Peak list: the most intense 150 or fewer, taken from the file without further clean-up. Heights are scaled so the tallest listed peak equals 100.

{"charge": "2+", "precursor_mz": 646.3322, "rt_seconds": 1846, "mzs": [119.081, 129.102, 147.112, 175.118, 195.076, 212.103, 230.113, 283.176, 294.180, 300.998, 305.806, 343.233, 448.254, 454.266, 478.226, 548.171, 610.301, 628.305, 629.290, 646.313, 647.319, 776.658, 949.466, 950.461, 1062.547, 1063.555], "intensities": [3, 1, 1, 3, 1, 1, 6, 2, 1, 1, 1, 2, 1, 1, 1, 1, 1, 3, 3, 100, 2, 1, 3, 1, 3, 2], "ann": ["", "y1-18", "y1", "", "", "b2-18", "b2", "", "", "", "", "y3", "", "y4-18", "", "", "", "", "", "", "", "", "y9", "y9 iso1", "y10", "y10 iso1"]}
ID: TQLGSTMTEPVK (90%)
Mods: none
Chemical formula: C54H94N14O20S
Calculated monoisotopic mass: 1290.6490 Da
Error: +0.7 ppm
Share of listed intensity explained: 13%
Cleavages seen: 4 of 11
Species: Saccharomyces cerevisiae
Observed mass: 1290.650 Da
Order taken from the database: T1-Q2, G4-E9, P10-V11

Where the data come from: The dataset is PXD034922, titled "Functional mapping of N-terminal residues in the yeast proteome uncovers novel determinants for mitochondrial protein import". Material from Saccharomyces cerevisiae was analysed. Sample conditions: strain: BY4741; material: cells; genotype: NAT3-protein A tagged; treatment: bait Nat3p (NatB); extract: IgG affinity purification of translating ribosomes (sel-TRAP). The sample was digested using trypsin. Fragmentation: HCD; instrument: Q Exactive.